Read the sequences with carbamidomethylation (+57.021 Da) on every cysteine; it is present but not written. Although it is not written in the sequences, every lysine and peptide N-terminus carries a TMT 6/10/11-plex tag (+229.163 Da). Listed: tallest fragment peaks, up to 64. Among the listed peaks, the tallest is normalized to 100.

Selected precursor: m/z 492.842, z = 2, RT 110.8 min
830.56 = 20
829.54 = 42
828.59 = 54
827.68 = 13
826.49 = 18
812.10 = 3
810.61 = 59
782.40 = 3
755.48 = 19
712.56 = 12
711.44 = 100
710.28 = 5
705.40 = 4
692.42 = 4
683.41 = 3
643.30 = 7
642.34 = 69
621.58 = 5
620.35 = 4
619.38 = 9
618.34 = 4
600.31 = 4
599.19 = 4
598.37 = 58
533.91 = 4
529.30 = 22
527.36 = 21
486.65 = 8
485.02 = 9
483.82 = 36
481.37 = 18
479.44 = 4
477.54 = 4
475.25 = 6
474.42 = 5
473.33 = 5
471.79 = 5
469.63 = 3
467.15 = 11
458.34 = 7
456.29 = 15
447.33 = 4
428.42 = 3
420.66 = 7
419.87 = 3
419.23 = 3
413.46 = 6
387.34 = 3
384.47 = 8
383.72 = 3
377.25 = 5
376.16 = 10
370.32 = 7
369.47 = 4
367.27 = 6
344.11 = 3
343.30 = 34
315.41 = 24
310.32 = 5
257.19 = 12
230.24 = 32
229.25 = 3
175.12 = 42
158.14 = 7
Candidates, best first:
1. ILAALVR [85%]
2. LLAALVR [15%]
PTMs: only the fixed ones
Explained intensity: 54%
Precursor neutral mass: 983.669 Da
Matched peaks under the best match: b5 711.44; y6 642.34; b6 810.61; b4 598.37; y1 175.12; parent-H2O++ 483.82; b1 343.30; y5 529.30; b3 527.36; b2 456.29; y2-NH3 257.19; b5 13C 712.56; y4 458.34; y6 13C 643.30; y1-NH3 158.14; b4 13C 599.19; y3 387.34

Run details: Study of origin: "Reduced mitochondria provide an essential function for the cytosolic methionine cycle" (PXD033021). Sample organism: Paratrimastix pyriformis. Recorded for this sample: material: cells; tmt channels: differential centrifugation subcellular fractions (LOPIT). The sample was digested using trypsin. Mass spectrometer Orbitrap Fusion, fragmentation CID. Fragment m/z values are accurate only to about 0.5.